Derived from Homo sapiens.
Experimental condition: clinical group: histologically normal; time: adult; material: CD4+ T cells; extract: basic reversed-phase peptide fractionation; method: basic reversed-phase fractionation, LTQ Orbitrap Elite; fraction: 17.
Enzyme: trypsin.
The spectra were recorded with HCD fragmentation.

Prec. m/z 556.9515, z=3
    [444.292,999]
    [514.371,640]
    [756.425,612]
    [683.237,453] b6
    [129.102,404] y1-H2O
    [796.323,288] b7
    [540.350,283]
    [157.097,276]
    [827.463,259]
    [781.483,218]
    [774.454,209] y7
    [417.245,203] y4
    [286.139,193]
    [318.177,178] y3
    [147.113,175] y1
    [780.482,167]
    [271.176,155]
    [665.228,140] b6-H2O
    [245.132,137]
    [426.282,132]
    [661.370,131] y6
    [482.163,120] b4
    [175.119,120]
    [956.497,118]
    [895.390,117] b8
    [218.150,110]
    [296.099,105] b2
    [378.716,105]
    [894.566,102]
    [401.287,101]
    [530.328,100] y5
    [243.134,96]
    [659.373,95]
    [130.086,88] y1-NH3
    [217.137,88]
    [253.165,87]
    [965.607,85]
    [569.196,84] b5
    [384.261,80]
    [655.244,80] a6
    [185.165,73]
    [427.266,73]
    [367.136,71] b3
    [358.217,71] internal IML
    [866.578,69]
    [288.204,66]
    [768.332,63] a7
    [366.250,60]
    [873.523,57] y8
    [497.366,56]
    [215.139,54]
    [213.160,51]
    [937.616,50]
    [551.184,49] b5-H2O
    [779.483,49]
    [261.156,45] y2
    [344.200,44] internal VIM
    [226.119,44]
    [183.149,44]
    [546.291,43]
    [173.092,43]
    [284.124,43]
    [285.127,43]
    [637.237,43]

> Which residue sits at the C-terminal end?
K (lysine).

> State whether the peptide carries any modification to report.
Yes, the peptide carries carbamylation on the N-terminus.

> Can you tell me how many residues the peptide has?
15 amino acid residues.

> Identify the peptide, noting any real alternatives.
[Carbamyl]-DHADSNIVIMLVGNK
Match probability: 99%

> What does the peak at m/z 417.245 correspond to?
That's y4 at m/z 417.245, in other words the last 4 residues (VGNK), charge 1+.

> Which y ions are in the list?
y1, y2, y3, y4, y5, y6, y7 and y8.

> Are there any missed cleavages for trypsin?
Zero.

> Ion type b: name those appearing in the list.
b2, b3, b4, b5, b6, b7 and b8.